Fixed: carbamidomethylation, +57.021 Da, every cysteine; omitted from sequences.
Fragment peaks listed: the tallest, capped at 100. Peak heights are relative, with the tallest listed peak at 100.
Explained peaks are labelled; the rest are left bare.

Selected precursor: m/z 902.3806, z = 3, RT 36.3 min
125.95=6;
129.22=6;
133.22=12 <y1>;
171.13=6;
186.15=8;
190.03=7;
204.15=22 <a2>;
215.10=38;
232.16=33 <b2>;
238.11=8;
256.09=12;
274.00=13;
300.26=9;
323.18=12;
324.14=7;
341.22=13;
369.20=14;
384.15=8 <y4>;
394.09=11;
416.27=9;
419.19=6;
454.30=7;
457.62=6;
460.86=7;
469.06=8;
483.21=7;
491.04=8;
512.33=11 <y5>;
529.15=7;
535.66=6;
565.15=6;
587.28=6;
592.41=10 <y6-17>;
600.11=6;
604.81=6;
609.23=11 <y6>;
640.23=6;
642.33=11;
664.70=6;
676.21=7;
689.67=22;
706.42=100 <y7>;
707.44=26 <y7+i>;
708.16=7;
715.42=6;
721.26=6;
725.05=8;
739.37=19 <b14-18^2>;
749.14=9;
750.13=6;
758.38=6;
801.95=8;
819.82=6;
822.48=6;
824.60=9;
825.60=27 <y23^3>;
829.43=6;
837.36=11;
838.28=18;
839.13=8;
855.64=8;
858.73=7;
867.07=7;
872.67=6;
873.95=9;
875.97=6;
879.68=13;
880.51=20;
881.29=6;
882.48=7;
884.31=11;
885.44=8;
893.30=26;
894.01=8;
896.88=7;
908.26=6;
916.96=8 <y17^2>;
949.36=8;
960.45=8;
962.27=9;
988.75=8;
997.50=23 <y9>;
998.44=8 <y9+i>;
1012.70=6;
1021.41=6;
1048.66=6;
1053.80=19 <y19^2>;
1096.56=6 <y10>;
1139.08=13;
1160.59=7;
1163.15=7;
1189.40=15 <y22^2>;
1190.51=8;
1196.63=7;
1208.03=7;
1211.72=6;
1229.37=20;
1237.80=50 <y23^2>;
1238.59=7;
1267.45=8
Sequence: ACPTGLLCCSASCGNVCMPPKGHGN
Assignment confidence: near certain, 99%
Close rivals: n/a
Chemical formula: C106H173N35O36S6
Calculated monoisotopic mass: 2704.1107 Da
Precursor error: +3.4 ppm
Matched intensity: 36%
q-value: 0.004
Protein match: WAP domain-containing protein (WFDC10AL, A0A8D0J2P9)
Taxon: Sus scrofa
Observed mass: 2704.120 Da
Cleavage: one end was not made by the enzyme
Order not shown by the fragments: A1-C2, T4-L6, L7-C8, C9-N15, C17-M18, G22-G24

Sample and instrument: The sample originates from Sus scrofa domesticus. Recorded for this sample: strain: Duroc; material: seminal plasma extracellular vesicles; method: nano-LC C18, Orbitrap Fusion Lumos, positive mode, data-dependent acquisition. The peptides result from digestion with trypsin. For these spectra the fragmentation method was HCD. Fragment masses are of low resolution, good to about 0.5 m/z.